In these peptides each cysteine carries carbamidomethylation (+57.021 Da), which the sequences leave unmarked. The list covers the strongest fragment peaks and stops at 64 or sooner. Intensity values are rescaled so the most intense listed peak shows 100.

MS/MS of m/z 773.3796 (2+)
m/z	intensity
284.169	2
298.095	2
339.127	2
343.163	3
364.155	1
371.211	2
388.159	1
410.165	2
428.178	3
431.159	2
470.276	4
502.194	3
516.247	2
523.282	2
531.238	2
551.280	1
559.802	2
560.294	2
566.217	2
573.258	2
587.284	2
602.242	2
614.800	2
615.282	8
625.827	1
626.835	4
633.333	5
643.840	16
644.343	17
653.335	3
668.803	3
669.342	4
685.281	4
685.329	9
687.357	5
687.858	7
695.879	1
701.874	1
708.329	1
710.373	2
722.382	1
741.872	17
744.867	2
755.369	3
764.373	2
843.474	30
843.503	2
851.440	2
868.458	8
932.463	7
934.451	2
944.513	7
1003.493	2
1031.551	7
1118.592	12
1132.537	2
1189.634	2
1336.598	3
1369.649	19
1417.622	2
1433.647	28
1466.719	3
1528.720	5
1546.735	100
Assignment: GDSPASSTPIYVSHK (near certain, 99%)
Elemental formula: C67H104N18O24
Calculated mass: 1544.7471 Da
Precursor mass error: -1.6 ppm
Explained intensity: 34%
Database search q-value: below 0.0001
Protein: Fibronectin (LOC100380696, A0ABM3D8R4)
Residues: 1629-1643
Precursor neutral mass: 1544.745 Da
Fragment annotation: y2 (284.169), y3 (371.211), y4 (470.276), y5 (633.333), y7 (843.474), y8 (944.513), y9 (1031.551), y10 (1118.592), y10++ (559.802), y11 (1189.634), y12++ (643.840), y13++ (687.357), y14++ (744.867), b5 (428.178), b7 (602.242), y10-NH3++ (551.280), b4-H2O (339.127), b5-H2O (410.165), b8-H2O (685.281), p-H2O++ (764.373), internal SPAS (343.163), y12++ M+1 (644.343), y13++ M+1 (687.858)
Another precursor seems to contribute: IPGM(ox)EAPM(ox)SQAQVR (2+), giving b6 (615.282), y8 (932.463), y9 (1003.493), y10 (1132.537), y12 (1336.598), y13 (1433.647)

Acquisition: Proteolysis was carried out with trypsin. The data come from timsTOF Pro.